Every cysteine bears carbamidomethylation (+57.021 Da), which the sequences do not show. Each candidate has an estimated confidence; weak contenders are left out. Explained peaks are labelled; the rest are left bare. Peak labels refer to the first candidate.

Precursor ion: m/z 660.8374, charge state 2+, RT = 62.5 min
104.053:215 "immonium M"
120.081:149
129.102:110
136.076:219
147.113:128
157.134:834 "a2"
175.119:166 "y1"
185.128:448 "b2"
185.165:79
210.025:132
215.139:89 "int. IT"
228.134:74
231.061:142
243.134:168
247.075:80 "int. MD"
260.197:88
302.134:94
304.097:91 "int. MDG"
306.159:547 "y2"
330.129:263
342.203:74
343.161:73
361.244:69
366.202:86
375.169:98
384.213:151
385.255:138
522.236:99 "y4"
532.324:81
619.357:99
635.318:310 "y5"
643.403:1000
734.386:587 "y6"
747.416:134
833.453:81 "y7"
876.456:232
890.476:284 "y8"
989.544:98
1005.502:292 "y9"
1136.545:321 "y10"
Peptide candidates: {"AIMDGVVITDMR": 0.99}
Molecular formula: C55H97N15O18S2
Intensity explained: 53%
Backbone bonds with an ion: 9 of 11
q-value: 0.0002
Neutral mass: 1319.660 Da
Residues whose order the peaks leave open: A1-I2, T9-D10

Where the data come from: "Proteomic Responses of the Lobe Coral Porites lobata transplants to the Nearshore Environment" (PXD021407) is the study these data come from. Sample species: Porites lobata. Experimental condition: material: coral fragment; extract: host S9 post-mitochondrial protein fraction, tryptic digest. Digest: trypsin. The peptide ions were fragmented by HCD; the mass spectrometer was Q Exactive.